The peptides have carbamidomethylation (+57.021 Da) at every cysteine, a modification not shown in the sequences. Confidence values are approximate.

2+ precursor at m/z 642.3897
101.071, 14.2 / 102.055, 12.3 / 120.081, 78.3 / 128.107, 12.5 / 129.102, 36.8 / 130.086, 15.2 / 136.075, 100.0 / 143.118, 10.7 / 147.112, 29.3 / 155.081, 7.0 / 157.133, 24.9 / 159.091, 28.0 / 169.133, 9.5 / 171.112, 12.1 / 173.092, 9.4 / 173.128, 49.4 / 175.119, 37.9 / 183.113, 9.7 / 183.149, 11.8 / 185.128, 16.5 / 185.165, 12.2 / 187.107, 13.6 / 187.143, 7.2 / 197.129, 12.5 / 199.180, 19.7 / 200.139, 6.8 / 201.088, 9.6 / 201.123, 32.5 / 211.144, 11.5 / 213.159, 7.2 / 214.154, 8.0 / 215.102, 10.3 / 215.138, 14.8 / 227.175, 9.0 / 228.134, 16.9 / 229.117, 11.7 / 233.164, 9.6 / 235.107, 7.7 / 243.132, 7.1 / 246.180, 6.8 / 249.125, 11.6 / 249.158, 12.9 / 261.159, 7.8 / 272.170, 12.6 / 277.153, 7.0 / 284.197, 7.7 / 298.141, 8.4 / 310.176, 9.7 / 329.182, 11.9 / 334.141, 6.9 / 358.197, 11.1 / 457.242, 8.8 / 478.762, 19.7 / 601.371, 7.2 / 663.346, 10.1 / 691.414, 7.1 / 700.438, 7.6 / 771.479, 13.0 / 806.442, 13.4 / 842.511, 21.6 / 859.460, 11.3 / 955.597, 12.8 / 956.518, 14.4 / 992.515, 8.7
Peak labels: 175.12 (y1), 601.37 (y5), 700.44 (y6), 771.48 (y7), 842.51 (y8), 955.60 (y9), 201.12 (b2), 329.18 (b3), 183.11 (b2-H2O), 173.13 (a2), 101.07 (immonium Q)
Best match: TVQIAAVVDVIR
Assignment confidence: 0.99
Modifications: none; Chemical formula: C57H102N16O17; Monoisotopic mass: 1282.7609 Da; Mass error: +3.1 ppm; Cleavages seen: 7 of 11

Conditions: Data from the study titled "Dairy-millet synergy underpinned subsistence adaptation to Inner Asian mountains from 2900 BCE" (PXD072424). Recorded for this sample: organism: Homo sapiens; material: dental calculus; extract: EDTA demineralization, FASP tryptic digest. Protease for the digest: trypsin. Run on Q Exactive HF.